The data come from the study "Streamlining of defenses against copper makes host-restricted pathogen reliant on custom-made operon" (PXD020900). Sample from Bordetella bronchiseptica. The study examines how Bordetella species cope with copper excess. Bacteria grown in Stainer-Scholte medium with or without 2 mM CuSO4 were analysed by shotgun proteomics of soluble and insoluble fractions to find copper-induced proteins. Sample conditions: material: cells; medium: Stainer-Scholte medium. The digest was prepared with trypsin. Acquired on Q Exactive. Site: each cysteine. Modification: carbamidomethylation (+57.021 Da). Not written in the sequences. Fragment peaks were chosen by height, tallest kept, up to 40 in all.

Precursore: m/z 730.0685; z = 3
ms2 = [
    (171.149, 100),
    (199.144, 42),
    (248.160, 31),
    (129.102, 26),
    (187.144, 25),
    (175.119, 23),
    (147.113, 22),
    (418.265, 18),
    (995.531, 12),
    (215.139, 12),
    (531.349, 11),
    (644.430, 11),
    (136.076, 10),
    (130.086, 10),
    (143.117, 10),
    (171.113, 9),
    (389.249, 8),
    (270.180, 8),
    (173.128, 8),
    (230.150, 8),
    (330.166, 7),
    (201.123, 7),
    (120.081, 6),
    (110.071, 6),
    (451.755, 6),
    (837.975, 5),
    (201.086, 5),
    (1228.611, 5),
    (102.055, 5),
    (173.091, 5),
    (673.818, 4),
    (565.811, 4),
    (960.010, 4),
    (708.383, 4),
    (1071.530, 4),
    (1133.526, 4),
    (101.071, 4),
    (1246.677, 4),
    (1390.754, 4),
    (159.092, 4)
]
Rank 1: VVAEDKRPASYDNVLLGITK
Confidence in the match: fairly high
Modified residues: none | Elemental formula: C97H162N26O31 | Intensity explained: 80% | Bonds covered: 9 of 19 | Organism: Bordetella bronchiseptica | Stretches of unproven order: E4-D5, K6-R7, P8-V14, G17-I18
Assigned peaks: 147.113 [y(1)]; 248.160 [y(2)]; 418.265 [y(4)]; 531.349 [y(5)]; 644.430 [y(6)]; 1390.754 [y(13)]; 837.975 [y(15)++]; 960.010 [y(17)++]; 995.531 [y(18)++]; 199.144 [b(2)]; 270.180 [b(3)]; 129.102 [y(1)-H2O]; 130.086 [y(1)-NH3]; 230.150 [y(2)-H2O]; 201.123 [y(4)-NH3++]; 171.149 [a(2)]; 143.117 [VA-CO internal]; 171.113 [VA internal]; 173.091 [AE-CO internal]; 187.144 [IT-CO internal]; 201.086 [AE internal]; 215.139 [IT internal]; 102.055 [imm E]; 136.076 [imm Y]